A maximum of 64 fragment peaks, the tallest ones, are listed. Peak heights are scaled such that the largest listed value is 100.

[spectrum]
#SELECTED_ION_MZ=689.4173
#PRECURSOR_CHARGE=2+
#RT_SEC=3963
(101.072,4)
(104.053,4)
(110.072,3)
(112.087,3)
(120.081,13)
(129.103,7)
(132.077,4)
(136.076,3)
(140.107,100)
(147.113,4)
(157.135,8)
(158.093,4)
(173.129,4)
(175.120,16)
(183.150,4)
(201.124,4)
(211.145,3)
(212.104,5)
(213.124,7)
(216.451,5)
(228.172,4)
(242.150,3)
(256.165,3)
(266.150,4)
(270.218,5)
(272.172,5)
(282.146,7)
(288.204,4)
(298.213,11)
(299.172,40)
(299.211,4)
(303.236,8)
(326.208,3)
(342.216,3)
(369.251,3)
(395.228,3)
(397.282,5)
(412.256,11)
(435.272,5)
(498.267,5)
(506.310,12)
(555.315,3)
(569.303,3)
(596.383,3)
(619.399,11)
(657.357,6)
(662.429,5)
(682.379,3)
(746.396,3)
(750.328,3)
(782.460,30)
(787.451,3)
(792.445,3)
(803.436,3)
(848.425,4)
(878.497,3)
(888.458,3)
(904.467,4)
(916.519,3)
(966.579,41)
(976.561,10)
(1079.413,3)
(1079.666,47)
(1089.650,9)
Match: NK[Propionyl]LK[Propionyl]YLAFLR
Estimated probability: 90%
Molecular formula: C67H108N16O15 | Theoretical neutral mass: 1376.8180 Da | Mass error: +1.5 ppm | Intensity explained: 48% | Cleavages seen: 8 of 9 | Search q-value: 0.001 | Protein match: Large ribosomal subunit protein uL13 (RPL13A, P40429) | Taxon: Homo sapiens
Ion assignments: 112.087: imm(R-NH3); 120.081: imm(F); 136.076: imm(Y); 158.093: y1-NH3; 175.120: y1; 270.218: int K[Propionyl]L-CO; 282.146: b2-NH3; 288.204: y2; 298.213: int K[Propionyl]L; 299.172: b2; 395.228: b3-NH3; 412.256: b3; 435.272: y3; 506.310: y4; 596.383: b4; 619.399: y5; 782.460: y6; 966.579: y7; 1079.666: y8

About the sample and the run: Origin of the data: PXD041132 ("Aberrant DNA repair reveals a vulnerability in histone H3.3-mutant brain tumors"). Material from Homo sapiens was analysed. Conditions of this sample: strain: U2OS; material: cells (histone gel bands from total extract). enzyme=trypsin. Fragmentation by HCD; spectra measured on Q Exactive HF.